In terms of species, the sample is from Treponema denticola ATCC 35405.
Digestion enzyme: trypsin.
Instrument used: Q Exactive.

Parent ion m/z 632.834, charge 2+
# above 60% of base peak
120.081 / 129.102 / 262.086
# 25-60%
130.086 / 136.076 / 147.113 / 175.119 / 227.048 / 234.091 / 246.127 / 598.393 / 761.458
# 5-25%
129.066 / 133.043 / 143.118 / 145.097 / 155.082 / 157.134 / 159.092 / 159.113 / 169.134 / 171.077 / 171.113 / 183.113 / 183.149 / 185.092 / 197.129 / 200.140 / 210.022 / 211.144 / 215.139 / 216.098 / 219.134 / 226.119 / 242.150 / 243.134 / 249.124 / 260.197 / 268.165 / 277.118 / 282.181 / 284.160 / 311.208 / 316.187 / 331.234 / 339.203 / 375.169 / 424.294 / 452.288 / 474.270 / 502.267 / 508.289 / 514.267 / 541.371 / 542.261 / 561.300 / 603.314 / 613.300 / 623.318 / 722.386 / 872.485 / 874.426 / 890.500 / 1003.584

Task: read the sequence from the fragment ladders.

The precursor appears at m/z 632.834 with charge 2+; its neutral mass is 1263.653 Da.

y-ion series, C-terminus onward, starting at 19.018 (water plus a proton):
y1 147.113: +128.095 = K
y2 260.197: +113.084 = L/I
y3 331.234: +71.037 = A
y5 541.371: +210.137 = possibly L/I + P
y6 598.393: +57.022 = G
y7 761.458: +163.065 = Y
y8 890.500: +129.042 = E
y9 1003.584: +113.084 = L/I
From the last y ion up to MH+: 261.08 = possibly C(+57.02) + T, or M(+15.99) + N

b ladder from the N-terminus, baseline proton = 1.007:
b2 262.086: +261.079 = possibly C(+57.02) + T, or M(+15.99) + N
b3 375.169: +113.083 = L/I

Combined: <261.079>LEYG<210.137>ALK. These steps give only the mass of each gap. Mass does not tell L from I, so L stands for either.

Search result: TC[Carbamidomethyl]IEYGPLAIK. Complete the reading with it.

261.079 = TC[Carbamidomethyl] (calculated 261.078)
210.137 = PL (calculated 210.137)
Whole peptide: calculated 1263.653 Da, measured 1263.653.

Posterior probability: 0.99
Interpreted peaks: 129.102 y1-H2O, 130.086 y1-NH3, 133.043 immonium C(cam), 136.076 immonium Y, 147.113 y1, 234.091 a2, 260.197 y2, 262.086 b2, 268.165 int(GPL), 282.181 int(PLA), 331.234 y3, 339.203 int(GPLA), 375.169 b3, 541.371 y5, 598.393 y6, 761.458 y7, 872.485 y8-H2O, 890.500 y8, 1003.584 y9